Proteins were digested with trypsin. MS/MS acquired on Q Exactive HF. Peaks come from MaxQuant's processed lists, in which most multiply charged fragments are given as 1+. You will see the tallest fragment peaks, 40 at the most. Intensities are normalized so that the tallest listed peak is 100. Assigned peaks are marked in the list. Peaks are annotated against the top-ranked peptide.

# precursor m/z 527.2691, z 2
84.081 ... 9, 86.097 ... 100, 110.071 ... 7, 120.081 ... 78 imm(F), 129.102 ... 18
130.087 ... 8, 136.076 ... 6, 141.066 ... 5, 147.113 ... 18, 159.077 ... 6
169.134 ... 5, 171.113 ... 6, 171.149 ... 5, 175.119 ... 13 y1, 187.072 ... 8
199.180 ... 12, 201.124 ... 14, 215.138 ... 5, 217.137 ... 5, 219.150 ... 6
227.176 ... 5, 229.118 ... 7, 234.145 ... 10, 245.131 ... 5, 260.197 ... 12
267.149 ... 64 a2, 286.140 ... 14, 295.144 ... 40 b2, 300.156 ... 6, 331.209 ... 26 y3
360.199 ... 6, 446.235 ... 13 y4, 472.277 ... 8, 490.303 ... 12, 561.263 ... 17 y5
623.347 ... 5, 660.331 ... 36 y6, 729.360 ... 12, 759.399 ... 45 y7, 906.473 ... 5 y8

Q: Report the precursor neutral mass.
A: Applying (m/z − 1.00728) × 2 yields 1052.524 Da.

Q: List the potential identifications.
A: FFVVDDVGR
Posterior probability: 90%

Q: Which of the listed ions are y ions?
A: y1, y3, y4, y5, y6, y7 and y8.

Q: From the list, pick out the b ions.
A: b2.

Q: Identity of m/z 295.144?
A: Ion: b2. m/z: 295.144. Corresponds to the first 2 residues (FF), charge 1+.